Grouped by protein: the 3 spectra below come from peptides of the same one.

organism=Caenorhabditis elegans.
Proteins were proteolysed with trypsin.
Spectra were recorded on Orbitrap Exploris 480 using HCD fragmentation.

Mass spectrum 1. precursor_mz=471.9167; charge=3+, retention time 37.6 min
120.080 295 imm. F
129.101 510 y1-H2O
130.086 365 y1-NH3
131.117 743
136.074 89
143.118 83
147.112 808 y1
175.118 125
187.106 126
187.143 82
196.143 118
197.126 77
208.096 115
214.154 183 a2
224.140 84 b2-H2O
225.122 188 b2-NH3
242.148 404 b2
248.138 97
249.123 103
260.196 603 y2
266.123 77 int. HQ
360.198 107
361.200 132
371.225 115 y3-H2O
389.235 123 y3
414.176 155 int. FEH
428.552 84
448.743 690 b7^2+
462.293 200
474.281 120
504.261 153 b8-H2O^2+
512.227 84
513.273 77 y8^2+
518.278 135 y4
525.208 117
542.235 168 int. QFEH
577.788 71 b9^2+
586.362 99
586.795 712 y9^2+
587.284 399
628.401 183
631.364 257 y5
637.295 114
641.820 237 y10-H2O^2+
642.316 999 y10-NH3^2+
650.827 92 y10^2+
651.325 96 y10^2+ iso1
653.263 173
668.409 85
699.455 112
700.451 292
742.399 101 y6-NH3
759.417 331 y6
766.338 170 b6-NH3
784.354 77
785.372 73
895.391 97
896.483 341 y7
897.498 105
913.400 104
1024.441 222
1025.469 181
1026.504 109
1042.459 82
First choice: LQFEHQLEELK (very strong)

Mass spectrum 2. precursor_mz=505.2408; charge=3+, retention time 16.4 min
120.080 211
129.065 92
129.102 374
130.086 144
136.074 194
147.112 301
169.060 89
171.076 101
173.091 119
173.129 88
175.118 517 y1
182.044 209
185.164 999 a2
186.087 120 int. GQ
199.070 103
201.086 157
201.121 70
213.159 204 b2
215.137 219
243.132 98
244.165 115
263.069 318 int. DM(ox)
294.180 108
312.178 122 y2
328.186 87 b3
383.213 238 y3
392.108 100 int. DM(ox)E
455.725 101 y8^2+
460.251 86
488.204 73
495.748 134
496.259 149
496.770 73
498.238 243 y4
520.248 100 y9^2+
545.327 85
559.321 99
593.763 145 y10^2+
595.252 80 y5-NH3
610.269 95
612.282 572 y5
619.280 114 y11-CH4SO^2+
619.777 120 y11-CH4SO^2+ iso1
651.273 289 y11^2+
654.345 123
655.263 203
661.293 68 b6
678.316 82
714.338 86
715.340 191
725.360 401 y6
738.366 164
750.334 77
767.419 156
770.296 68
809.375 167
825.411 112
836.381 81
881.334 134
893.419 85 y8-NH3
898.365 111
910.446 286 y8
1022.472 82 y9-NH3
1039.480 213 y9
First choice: LVDM(ox)EGQLNDAHR (very strong)

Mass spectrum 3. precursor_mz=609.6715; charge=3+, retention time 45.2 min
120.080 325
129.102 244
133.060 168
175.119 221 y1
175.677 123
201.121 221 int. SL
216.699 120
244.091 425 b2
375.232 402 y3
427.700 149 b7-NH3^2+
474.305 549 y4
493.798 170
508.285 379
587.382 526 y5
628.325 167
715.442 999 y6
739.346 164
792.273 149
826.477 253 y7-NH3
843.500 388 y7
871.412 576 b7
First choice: DQLKEEQIQQLVSLR (very strong)

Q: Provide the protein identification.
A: HoloCentric chromosome binding Protein (hcp-2, Q22257).

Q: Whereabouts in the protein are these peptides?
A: LQFEHQLEELK (310-320), LVDMEGQLNDAHR (492-504), DQLKEEQIQQLVSLR (627-641).

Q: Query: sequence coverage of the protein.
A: 3% of the protein: 39 of 1295 residues.